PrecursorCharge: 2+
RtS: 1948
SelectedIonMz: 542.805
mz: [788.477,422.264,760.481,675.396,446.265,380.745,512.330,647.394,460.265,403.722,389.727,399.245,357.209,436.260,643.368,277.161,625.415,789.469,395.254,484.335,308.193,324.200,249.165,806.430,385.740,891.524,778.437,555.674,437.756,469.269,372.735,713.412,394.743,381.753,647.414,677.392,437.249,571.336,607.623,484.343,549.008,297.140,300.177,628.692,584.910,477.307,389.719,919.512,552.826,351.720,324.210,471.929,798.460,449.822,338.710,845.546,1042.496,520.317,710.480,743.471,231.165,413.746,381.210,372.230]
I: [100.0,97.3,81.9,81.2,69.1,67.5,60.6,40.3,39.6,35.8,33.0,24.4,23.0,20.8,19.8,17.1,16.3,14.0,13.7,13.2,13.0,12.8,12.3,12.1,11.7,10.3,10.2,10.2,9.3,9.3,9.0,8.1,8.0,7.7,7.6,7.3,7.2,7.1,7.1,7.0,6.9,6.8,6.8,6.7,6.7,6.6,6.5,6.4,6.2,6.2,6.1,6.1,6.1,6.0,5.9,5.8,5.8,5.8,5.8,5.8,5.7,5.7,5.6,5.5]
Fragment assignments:
- b7-H2O++, 385.740
- b7++, 394.743
- b4, 399.245
- b8++, 460.265
- a5, 484.335
- b5, 512.330
- a6, 647.394
- b6, 675.396
- a7, 760.481
- b7, 788.477
- a8, 891.524
- b8, 919.512
What it could be:
- RGGKLYLMF 99%
Modifications: none
Molecular formula: C51H81N13O11S
Theoretical neutral mass: 1083.5899 Da
Cleavages seen: 5 of 8
Protein match: Peroxisomal coenzyme A diphosphatase NUDT7 (Nudt7, Q99P30)
Taxon: Mus musculus
Precursor neutral mass: 1083.595 Da
Order not fixed by the main ion series: R1-K4

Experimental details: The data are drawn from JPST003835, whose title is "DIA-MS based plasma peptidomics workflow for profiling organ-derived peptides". The sample analysed here came from Mus musculus. Recorded for this sample: material: liver; extract: endogenous peptide extract. Protease treatment was omitted before the peptides were measured. For these measurements the instrument was timsTOF HT.